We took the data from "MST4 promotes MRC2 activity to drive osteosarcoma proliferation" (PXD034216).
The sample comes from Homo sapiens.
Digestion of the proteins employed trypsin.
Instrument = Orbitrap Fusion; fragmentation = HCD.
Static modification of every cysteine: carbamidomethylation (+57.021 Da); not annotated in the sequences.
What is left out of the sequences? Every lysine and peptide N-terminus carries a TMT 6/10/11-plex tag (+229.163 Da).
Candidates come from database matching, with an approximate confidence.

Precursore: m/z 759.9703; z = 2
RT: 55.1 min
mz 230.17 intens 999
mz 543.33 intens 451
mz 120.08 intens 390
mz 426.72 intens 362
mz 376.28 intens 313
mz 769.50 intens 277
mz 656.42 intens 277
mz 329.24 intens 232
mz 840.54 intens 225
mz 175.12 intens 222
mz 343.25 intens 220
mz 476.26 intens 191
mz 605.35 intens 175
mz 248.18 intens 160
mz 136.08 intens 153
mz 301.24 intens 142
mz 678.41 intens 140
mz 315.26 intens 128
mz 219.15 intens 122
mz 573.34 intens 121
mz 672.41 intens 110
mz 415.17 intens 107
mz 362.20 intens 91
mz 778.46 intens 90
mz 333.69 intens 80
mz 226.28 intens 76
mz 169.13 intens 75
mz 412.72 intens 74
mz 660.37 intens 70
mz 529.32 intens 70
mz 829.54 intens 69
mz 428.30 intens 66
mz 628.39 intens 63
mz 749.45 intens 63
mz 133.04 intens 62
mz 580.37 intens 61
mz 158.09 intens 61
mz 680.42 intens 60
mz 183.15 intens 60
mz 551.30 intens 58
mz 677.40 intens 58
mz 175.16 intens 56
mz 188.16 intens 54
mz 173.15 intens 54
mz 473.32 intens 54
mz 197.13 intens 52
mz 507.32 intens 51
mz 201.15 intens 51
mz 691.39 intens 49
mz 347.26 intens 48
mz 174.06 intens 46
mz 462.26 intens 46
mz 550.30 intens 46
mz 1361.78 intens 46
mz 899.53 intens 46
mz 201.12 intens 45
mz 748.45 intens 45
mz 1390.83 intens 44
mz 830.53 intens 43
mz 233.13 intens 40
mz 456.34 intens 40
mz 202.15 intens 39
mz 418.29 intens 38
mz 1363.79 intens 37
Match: LLTDVQLMK, very likely
Elemental formula: C63[13C]8H125N13[15N]2O18S; Calculated mass: 1517.9257 Da; Precursor error: +0.2 ppm; Backbone bonds with an ion: 7 of 8; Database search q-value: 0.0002; Protein match: Heat shock factor protein 1 (HSF1, Q00613); Taxon: Homo sapiens; Measured neutral mass: 1517.926 Da
Ion assignments: 230.17 = whole tag, 315.26 = a1, 343.25 = b1, 376.28 = y1, 456.34 = b2, 507.32 = y2, 672.41 = b4, 748.45 = y4, 899.53 = b6